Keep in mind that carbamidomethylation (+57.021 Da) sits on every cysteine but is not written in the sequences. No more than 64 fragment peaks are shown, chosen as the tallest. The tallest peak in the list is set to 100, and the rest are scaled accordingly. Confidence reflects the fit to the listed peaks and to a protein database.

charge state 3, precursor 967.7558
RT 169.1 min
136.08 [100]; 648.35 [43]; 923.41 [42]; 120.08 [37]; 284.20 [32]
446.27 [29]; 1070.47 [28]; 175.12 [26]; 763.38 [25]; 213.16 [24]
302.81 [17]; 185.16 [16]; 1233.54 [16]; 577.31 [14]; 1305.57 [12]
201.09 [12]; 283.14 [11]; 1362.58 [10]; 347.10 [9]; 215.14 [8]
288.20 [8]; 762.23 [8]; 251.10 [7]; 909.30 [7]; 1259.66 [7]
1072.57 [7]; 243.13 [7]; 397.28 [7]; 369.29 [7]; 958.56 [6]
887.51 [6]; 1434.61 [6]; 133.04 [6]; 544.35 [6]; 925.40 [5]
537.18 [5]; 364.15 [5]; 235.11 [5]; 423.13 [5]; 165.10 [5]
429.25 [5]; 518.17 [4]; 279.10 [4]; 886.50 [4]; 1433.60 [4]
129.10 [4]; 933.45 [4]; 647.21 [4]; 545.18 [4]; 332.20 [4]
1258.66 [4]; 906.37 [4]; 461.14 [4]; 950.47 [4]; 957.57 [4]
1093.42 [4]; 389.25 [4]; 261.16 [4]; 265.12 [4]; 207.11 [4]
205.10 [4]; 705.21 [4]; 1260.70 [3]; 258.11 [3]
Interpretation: LVALFGCGDQEDYAEYFCDAMGTIR
Confidence in the match: 99%
Modifications: only the fixed ones
Mass error: +0.0 ppm
Matched intensity: 80%
Bond coverage: 17 of 24
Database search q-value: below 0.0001
Protein match: Flavodoxin (fldA, B4EV75)
Protein positions: 82-106
Taxon: Proteus mirabilis
Residues whose order the peaks leave open: L1-V2, G6-D9, Q10-D12, Y13-A14
Assigned peaks: 120.08 F immonium | 133.04 C(cam) immonium | 136.08 Y immonium | 175.12 y1 | 185.16 a2 | 201.09 int AE | 205.10 int FG | 207.11 int YA-CO | 213.16 b2 | 215.14 int TI | 235.11 int YA | 251.10 int DY-CO | 258.11 int QE | 261.16 int LF | 279.10 int DY | 284.20 b3 | 288.20 y2 | 332.20 int ALF | 347.10 int CDA | 364.15 int YAE | 369.29 a4 | 389.25 y3 | 397.28 b4 | 423.13 int FCD | 429.25 y4-NH3 | 446.27 y4 | 461.14 int CGDQ | 544.35 b5 | 577.31 y5 | 648.35 y6 | 763.38 y7 | 906.37 y8-NH3 | 923.41 y8 | 933.45 b9 | 1070.47 y9 | 1233.54 y10 | 1305.57 b12 | 1362.58 y11

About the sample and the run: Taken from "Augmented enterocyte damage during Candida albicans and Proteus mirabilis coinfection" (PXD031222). The study's record names Candida albicans and Proteus mirabilis HI4320. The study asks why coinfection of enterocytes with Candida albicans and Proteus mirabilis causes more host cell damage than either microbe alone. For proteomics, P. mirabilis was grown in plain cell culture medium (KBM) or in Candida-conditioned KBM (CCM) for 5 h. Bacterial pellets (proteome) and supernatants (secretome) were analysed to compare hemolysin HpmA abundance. Experimental condition: strain: HI4320; medium: KBM cell culture medium; treatment: none (unconditioned medium); time: 5 h. The proteins had been digested by trypsin. Instrument used: Q Exactive HF.